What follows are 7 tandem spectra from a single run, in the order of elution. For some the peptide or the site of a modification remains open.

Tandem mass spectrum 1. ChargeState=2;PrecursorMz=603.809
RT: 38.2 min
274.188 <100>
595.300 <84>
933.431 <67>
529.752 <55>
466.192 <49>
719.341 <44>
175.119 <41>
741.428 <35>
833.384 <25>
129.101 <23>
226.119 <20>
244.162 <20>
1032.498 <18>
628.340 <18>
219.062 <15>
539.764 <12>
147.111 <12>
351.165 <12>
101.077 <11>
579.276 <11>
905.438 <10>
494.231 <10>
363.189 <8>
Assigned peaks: 175.119 -> y1+; 274.188 -> y2+; 628.340 -> y5+; 741.428 -> y6+; 539.764 -> y9++; 351.165 -> b3+; 466.192 -> b4+; 579.276 -> b5+; 933.431 -> b8+; 1032.498 -> b9+; 905.438 -> a8+; 595.300 -> parent-NH3++; 226.119 -> internal-PQ
Peptide: KAEDIPQEVR and a sodium ion in place of a proton (+21.982 Da), position not fixed by the fragments
Posterior probability: 0.90
Precursor neutral mass: 1205.603 Da

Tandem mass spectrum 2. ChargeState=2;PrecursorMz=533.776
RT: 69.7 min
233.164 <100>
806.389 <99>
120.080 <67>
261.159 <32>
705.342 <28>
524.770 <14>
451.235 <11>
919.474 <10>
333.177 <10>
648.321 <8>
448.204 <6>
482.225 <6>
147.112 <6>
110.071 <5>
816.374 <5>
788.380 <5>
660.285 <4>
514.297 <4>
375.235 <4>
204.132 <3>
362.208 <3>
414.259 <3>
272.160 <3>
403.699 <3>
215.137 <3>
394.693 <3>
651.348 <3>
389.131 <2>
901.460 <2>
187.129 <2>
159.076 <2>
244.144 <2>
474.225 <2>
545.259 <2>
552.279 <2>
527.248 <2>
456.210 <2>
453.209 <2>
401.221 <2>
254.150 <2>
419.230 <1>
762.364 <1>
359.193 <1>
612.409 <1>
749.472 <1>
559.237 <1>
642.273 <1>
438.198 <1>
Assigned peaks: 147.112 -> y1+; 333.177 -> y3+; 448.204 -> y4+; 648.321 -> y6+; 705.342 -> y7+; 806.389 -> y8+; 403.699 -> y8++; 919.474 -> y9+; 261.159 -> b2+; 362.208 -> b3+; 419.230 -> b4+; 788.380 -> y8-H2O+; 394.693 -> y8-H2O++; 901.460 -> y9-H2O+; 451.235 -> y9-H2O++; 401.221 -> b4-H2O+; 514.297 -> b5-H2O+; 233.164 -> a2+; 524.770 -> parent-H2O++; 159.076 -> internal-TG; 215.137 -> internal-LT; 254.150 -> internal-LTG-H2O; 272.160 -> internal-LTG; 359.193 -> internal-TGLS; 389.131 -> internal-SDAD; 120.080 -> Imm-F
Peptide: FLTGLSDADK
Posterior probability: 0.99
Monoisotopic mass: 1065.5342 Da
Backbone bonds with an ion: 7 of 9
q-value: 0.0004
Taxon: Heligmosomoides polygyrus
Precursor neutral mass: 1065.537 Da

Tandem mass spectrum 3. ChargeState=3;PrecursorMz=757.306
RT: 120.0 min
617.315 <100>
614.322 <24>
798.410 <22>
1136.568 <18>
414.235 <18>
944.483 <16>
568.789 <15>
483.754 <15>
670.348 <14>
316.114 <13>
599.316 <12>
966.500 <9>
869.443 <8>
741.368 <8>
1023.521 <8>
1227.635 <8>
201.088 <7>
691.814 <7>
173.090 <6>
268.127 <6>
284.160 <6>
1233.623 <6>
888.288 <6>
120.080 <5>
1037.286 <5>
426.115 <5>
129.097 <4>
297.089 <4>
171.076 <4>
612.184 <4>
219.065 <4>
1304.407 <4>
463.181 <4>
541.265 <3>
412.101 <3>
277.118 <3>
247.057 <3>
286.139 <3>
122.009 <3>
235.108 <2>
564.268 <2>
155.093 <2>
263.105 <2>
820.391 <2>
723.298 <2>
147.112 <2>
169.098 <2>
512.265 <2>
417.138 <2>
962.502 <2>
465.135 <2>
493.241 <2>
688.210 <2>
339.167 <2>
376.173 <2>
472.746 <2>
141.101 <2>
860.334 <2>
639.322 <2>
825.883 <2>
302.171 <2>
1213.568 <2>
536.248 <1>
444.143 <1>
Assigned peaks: 147.112 -> y1+; 414.235 -> y4+; 599.316 -> y6+; 670.348 -> y7+; 798.410 -> y9+; 869.443 -> y10+; 966.500 -> y11+; 483.754 -> y11++; 1023.521 -> y12+; 512.265 -> y12++; 1136.568 -> y13+; 568.789 -> y13++; 1233.623 -> y14+; 617.315 -> y14++; 691.814 -> y15++; 201.088 -> b2+; 316.114 -> b3+; 463.181 -> b4+; 612.184 -> b5+; 888.288 -> b7+; 1037.286 -> b8+; 1304.407 -> b11+; 284.160 -> y3-NH3+; 173.090 -> a2+; 141.101 -> internal-PA-CO; 169.098 -> internal-PA; 171.076 -> internal-P[+15.9949]G; 247.057 -> internal-C[+45.9877]P; 268.127 -> internal-PP[+15.9949]G; 277.118 -> internal-FE; 339.167 -> internal-P[+15.9949]GPA; 412.101 -> internal-DFC[+45.9877]; 426.115 -> internal-C[+45.9877]FE; 444.143 -> internal-FC[+45.9877]F; 493.241 -> internal-PP[+15.9949]GPAG; 120.080 -> Imm-F
Peptide: AEDFC[+45.9877]FEC[+45.9877]PP[+15.9949]GPAGAAGQP[+15.9949]GPK
Posterior probability: 0.70
Precursor neutral mass: 2268.896 Da

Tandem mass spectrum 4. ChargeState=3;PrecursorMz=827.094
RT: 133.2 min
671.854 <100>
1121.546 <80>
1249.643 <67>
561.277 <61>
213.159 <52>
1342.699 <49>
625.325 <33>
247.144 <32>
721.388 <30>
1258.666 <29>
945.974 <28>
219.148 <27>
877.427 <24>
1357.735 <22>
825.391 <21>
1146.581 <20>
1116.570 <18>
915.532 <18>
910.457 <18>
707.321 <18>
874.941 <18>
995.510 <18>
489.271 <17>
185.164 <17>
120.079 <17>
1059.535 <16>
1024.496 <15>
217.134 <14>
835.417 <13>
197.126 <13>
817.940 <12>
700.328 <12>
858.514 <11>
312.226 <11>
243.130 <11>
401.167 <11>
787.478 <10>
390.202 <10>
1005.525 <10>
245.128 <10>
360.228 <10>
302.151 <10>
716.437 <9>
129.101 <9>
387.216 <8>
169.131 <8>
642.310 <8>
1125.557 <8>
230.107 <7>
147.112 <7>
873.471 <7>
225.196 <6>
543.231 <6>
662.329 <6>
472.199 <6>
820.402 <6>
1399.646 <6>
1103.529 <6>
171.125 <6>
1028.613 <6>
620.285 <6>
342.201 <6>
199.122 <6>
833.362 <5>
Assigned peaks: 147.112 -> y1+; 835.417 -> y8+; 1005.525 -> y10+; 1249.643 -> y12+; 625.325 -> y12++; 874.941 -> y17++; 910.457 -> y18++; 945.974 -> y19++; 995.510 -> y20++; 1116.570 -> y22++; 247.144 -> b2+; 360.228 -> b3+; 489.271 -> b4+; 129.101 -> y1-H2O+; 219.148 -> a2+; 302.151 -> internal-PFG; 342.201 -> internal-LEV; 390.202 -> internal-FLE; 401.167 -> internal-GIDD; 120.079 -> Imm-F
Peptide: VFLEVAAGIDDVPFGISSEDAAKK with an M+1 precursor
Posterior probability: 0.90
Monoisotopic mass: 2477.2690 Da
Backbone bonds with an ion: 10 of 23
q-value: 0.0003
Taxon: Heligmosomoides polygyrus
Precursor neutral mass: 2478.260 Da (M+1 peak)

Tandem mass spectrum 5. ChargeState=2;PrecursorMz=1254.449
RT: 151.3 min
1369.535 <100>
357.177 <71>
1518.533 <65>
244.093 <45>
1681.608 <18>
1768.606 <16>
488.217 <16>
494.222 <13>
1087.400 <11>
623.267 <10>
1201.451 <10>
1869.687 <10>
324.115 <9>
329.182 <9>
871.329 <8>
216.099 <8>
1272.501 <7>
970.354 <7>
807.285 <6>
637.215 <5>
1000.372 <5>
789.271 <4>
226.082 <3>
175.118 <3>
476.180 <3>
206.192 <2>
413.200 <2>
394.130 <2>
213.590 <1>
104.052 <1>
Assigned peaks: 175.118 -> y1+; 324.115 -> y2+; 494.222 -> y4+; 623.267 -> y5+; 871.329 -> y7+; 1000.372 -> y8+; 1087.400 -> y9+; 1201.451 -> y10+; 1272.501 -> y11+; 1369.535 -> y12+; 1518.533 -> y13+; 1681.608 -> y14+; 1768.606 -> y15+; 1869.687 -> y16+; 244.093 -> b2+; 357.177 -> b3+; 488.217 -> b4+; 637.215 -> b5+; 226.082 -> b2-H2O+; 807.285 -> b7-H2O+; 970.354 -> b8-H2O+; 216.099 -> a2+; 329.182 -> a3+; 394.130 -> internal-LMC[+45.9877]; 104.052 -> Imm-M
Peptide: NELMC[+45.9877]TSYC[+45.9877]PANSEC[+45.9877]VEGIC[+45.9877]R with an M+2 precursor
Posterior probability: 0.99
Monoisotopic mass: 2504.8764 Da
Backbone bonds with an ion: 17 of 20
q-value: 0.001
Taxon: Heligmosomoides polygyrus
Precursor neutral mass: 2506.883 Da (M+2 peak)

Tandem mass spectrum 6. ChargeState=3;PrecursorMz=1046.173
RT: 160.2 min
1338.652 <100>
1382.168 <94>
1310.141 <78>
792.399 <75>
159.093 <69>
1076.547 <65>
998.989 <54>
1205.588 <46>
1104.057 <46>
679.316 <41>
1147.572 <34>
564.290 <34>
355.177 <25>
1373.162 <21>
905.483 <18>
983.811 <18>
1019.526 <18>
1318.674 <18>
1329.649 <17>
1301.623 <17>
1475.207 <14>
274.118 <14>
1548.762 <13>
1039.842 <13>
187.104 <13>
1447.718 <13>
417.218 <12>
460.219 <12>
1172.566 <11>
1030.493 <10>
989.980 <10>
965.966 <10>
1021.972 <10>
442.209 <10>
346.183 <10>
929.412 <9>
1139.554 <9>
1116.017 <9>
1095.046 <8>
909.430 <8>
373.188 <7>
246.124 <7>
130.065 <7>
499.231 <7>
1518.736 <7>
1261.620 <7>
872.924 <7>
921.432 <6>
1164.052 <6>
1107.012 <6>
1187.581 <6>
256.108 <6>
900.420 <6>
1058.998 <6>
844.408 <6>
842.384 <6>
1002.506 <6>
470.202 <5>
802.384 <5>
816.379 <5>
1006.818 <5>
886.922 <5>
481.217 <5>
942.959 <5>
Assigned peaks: 346.183 -> y3+; 417.218 -> y4+; 564.290 -> y5+; 679.316 -> y6+; 792.399 -> y7+; 905.483 -> y8+; 1019.526 -> y9+; 1076.547 -> y10+; 1205.588 -> y11+; 1318.674 -> y12+; 1447.718 -> y13+; 1548.762 -> y14+; 998.989 -> y18++; 1104.057 -> y20++; 1147.572 -> y21++; 1261.620 -> y23++; 1310.141 -> y24++; 1338.652 -> y25++; 1382.168 -> y26++; 1475.207 -> y27++; 983.811 -> y27+++; 1518.736 -> y28++; 373.188 -> b3+; 460.219 -> b4+; 842.384 -> b8+; 929.412 -> b9+; 1139.554 -> b11+; 909.430 -> b17++; 965.966 -> b18++; 1030.493 -> b19++; 1058.998 -> b20++; 1116.017 -> b21++; 1172.566 -> b22++; 1002.506 -> y9-NH3+; 1187.581 -> y11-H2O+; 872.924 -> y16-H2O++; 989.980 -> y18-H2O++; 1095.046 -> y20-H2O++; 1329.649 -> y25-H2O++; 1373.162 -> y26-H2O++; 355.177 -> b3-H2O+; 442.209 -> b4-H2O+; 499.231 -> b5-H2O+; 900.420 -> b17-H2O++; 1021.972 -> b19-NH3++; 1107.012 -> b21-H2O++; 1164.052 -> b22-NH3++; 1039.842 -> parent-H2O+++; 246.124 -> internal-SW-CO; 256.108 -> internal-SW-H2O; 274.118 -> internal-SW; 159.093 -> Imm-W
Peptide: VSWSGPNNSPLPHDVTELEGNILDFANGR with an M+1 precursor
Posterior probability: 0.99
Monoisotopic mass: 3134.5057 Da
Backbone bonds with an ion: 21 of 28
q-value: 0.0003
Taxon: Heligmosomoides polygyrus
Precursor neutral mass: 3135.497 Da (M+1 peak)

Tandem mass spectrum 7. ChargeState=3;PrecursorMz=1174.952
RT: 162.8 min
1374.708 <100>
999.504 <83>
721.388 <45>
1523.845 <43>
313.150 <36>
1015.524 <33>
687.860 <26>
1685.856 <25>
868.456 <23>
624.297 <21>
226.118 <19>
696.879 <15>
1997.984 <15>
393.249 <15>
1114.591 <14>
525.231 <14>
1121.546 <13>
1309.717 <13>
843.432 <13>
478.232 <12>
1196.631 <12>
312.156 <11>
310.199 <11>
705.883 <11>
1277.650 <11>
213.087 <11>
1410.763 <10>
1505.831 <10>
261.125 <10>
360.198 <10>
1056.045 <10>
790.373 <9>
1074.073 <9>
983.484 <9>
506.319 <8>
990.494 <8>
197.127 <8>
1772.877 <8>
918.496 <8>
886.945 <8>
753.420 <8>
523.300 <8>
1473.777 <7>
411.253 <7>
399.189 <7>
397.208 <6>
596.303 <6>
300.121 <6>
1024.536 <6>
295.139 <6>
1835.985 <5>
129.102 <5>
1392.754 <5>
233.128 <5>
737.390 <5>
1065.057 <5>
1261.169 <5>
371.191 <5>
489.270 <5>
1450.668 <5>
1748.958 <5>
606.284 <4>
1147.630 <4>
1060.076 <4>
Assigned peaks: 397.208 -> y3+; 721.388 -> y6+; 868.456 -> y7+; 1015.524 -> y8+; 1114.591 -> y9+; 1277.650 -> y10+; 1374.708 -> y11+; 687.860 -> y11++; 1473.777 -> y12+; 737.390 -> y12++; 1685.856 -> y14+; 843.432 -> y14++; 1772.877 -> y15+; 886.945 -> y15++; 1997.984 -> y17+; 999.504 -> y17++; 1056.045 -> y18++; 1261.169 -> y22++; 478.232 -> b4+; 790.373 -> b7+; 1196.631 -> b11+; 1309.717 -> b12+; 1410.763 -> b13+; 705.883 -> b13++; 1523.845 -> b14+; 1748.958 -> b16+; 1835.985 -> b17+; 918.496 -> b17++; 1024.536 -> b19++; 1074.073 -> b20++; 129.102 -> y1-H2O+; 990.494 -> y17-H2O++; 983.484 -> b9-NH3+; 1392.754 -> b13-H2O+; 696.879 -> b13-H2O++; 1505.831 -> b14-H2O+; 753.420 -> b14-H2O++; 1065.057 -> b20-H2O++; 197.127 -> internal-PV; 213.087 -> internal-PD; 226.118 -> internal-PQ; 233.128 -> internal-YP-CO; 261.125 -> internal-YP; 295.139 -> internal-PTN-H2O; 300.121 -> internal-SPD; 312.156 -> internal-PDV; 313.150 -> internal-PTN; 399.189 -> internal-SPDV; 525.231 -> internal-PQSPD; 624.297 -> internal-PQSPDV
Peptide: ADKYPTNPLPVITLPQSPDVPYVFFPVQSYK with an M+2 precursor
Posterior probability: 0.99
Monoisotopic mass: 3519.8330 Da
Backbone bonds with an ion: 17 of 30
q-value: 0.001
Taxon: Heligmosomoides polygyrus
Precursor neutral mass: 3521.834 Da (M+2 peak)

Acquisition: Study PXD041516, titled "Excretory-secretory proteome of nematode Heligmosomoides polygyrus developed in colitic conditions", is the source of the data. The biological source of the sample is Heligmosomoides polygyrus bakeri. The study compares the excretory-secretory proteins of Heligmosomoides polygyrus bakeri fourth-stage larvae, males and females, that developed in mice with dextran sulphate sodium-induced colitis or in untreated control mice. Larvae were collected six days after infection, cultured by sex, and their secreted proteins identified by LC-MS/MS. L4 larvae collected 6 days post infection, cultured in vitro by sex; excretory-secretory proteins trypsin digested; LC-MS/MS on LTQ Orbitrap Elite (HCD); Mascot search against NCBInr Nematoda. The protease used was trypsin. Instrument of acquisition: LTQ Orbitrap Elite.